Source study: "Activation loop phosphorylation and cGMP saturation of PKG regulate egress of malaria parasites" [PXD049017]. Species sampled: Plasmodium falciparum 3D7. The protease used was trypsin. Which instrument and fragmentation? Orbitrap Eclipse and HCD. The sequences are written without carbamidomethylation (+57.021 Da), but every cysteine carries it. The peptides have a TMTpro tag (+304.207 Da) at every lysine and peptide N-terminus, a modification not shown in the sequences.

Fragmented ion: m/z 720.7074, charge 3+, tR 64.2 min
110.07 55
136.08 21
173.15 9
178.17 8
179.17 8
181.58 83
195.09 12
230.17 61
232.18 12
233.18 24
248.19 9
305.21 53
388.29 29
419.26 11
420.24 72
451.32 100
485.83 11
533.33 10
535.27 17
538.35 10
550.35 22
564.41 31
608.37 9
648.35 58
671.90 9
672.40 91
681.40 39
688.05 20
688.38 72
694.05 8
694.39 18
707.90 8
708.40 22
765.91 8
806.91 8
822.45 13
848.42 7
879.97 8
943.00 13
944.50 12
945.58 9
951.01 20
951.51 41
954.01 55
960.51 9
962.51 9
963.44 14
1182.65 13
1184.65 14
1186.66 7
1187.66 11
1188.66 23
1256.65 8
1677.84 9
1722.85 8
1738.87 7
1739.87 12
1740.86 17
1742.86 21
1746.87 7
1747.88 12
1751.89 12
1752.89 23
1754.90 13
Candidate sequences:
#1 DIDMS(+79.97)DESKK - 98%
PTMs: phosphorylation on S5
Mass error: +0.0 ppm
Share of listed intensity explained: 26%
Bonds covered: 6 of 9
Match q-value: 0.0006
Species: Plasmodium falciparum
Measured neutral mass: 2159.100 Da
Assignments:
110.07 55 unknown
136.08 21 unknown
173.15 9 unknown
178.17 8 unknown
179.17 8 unknown
181.58 83 unknown
195.09 12 unknown
230.17 61 unknown
232.18 12 unknown
233.18 24 unknown
248.19 9 unknown
305.21 53 tag ion
388.29 29 unknown
419.26 11 unknown
420.24 72 b1
451.32 100 y1
485.83 11 y3++
533.33 10 b2
535.27 17 unknown
538.35 10 unknown
550.35 22 y4++
564.41 31 unknown
608.37 9 unknown
648.35 58 b3
671.90 9 unknown
672.40 91 unknown
681.40 39 unknown
688.05 20 prec-H3PO4+++
688.38 72 unknown
694.05 8 unknown
694.39 18 unknown
707.90 8 y7-H3PO4++
708.40 22 unknown
765.91 8 unknown
806.91 8 unknown
822.45 13 unknown
848.42 7 b5-H3PO4
879.97 8 unknown
943.00 13 unknown
944.50 12 unknown
945.58 9 unknown
951.01 20 unknown
951.51 41 unknown
954.01 55 unknown
960.51 9 unknown
962.51 9 unknown
963.44 14 b6-H3PO4
1182.65 13 unknown
1184.65 14 unknown
1186.66 7 unknown
1187.66 11 unknown
1188.66 23 unknown
1256.65 8 unknown
1677.84 9 unknown
1722.85 8 y9-H2O
1738.87 7 unknown
1739.87 12 unknown
1740.86 17 unknown
1742.86 21 unknown
1746.87 7 unknown
1747.88 12 unknown
1751.89 12 unknown
1752.89 23 unknown
1754.90 13 unknown